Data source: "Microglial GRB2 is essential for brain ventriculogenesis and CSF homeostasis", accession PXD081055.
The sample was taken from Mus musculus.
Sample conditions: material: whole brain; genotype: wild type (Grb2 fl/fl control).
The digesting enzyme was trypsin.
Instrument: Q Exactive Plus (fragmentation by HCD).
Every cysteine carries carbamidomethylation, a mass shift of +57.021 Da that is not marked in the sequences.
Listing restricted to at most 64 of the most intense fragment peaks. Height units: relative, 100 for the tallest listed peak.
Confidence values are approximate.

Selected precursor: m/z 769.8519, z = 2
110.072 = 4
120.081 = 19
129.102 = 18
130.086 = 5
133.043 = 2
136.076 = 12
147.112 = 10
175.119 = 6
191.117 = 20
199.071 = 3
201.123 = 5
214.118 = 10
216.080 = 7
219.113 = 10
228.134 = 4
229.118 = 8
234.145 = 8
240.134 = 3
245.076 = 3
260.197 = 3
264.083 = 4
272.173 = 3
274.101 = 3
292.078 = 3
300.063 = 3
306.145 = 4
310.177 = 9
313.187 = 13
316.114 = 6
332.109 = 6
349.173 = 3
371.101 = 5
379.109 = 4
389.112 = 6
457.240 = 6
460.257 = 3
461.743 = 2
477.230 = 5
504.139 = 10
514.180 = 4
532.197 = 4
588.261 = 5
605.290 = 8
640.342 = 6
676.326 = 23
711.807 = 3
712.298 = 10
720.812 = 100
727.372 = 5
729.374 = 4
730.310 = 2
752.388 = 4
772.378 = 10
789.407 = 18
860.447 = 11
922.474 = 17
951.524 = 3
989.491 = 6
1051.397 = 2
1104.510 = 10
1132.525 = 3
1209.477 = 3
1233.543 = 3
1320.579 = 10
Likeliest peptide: AFSEDEALAQQDSK, very high
Error: -0.2 ppm
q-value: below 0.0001
From protein: Rho GTPase-activating protein 39 (Arhgap39, P59281)
Species: Mus musculus
Neutral mass: 1537.689 Da
Peak annotations: 120.08: imm F | 129.10: y1-H2O | 130.09: y1-NH3 | 147.11: y1 | 191.12: a2 | 219.11: b2 | 234.15: y2 | 306.15: b3 | 313.19: internal LAQ | 316.11: internal DEA | 332.11: internal SED | 349.17: y3 | 477.23: y4 | 532.20: b5-H2O | 588.26: y5-NH3 | 605.29: y5 | 676.33: y6 | 772.38: y7-NH3 | 789.41: y7 | 860.45: y8 | 989.49: y9 | 1104.51: y10 | 1320.58: y12